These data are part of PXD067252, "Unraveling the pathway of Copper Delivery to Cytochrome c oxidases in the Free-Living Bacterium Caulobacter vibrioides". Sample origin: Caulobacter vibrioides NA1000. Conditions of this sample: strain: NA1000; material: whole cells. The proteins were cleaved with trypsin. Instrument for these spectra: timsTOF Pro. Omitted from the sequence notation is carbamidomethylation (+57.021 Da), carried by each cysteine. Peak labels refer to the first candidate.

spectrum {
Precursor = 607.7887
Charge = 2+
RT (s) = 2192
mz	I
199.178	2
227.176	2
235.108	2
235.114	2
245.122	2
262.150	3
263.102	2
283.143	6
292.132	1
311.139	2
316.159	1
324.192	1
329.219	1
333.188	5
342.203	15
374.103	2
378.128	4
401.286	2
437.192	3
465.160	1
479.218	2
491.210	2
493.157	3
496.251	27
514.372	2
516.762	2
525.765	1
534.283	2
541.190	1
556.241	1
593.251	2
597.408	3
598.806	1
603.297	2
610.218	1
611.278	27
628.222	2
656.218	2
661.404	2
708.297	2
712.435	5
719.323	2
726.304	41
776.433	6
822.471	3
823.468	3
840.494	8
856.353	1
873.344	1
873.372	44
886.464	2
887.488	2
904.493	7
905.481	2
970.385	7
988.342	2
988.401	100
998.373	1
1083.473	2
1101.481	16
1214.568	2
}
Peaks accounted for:
y2: 262.150
y3: 333.188
y4: 496.251
y5: 611.278
y6: 726.304
y7: 873.372
y7++: 437.192
y8: 988.401
y9: 1101.481
b2: 227.176
b3: 342.203
b6: 719.323
y2-NH3: 245.122
y3-NH3: 316.159
y6-H2O: 708.297
y7-NH3: 856.353
y8-H2O: 970.385
y9-H2O: 1083.473
b3-H2O: 324.192
a2: 199.178
precursor: 1214.568
int YA: 235.108
int DF: 263.102
int DFD: 378.128
int DDYA: 465.160
int LDFD: 491.210
int DFDD: 493.157
int FDDY: 541.190
Top candidate: LLDFDDYASR (weak); or LIDFDDYASR (weak)
Neutral mass: 1213.563 Da
Probably mixed in: FYQDM(ox)LLIR, 2+, precursor 607.81. Ions: b2 311.139, y3 401.286, y4 514.372, y5 661.404, y6 776.433, y7 904.493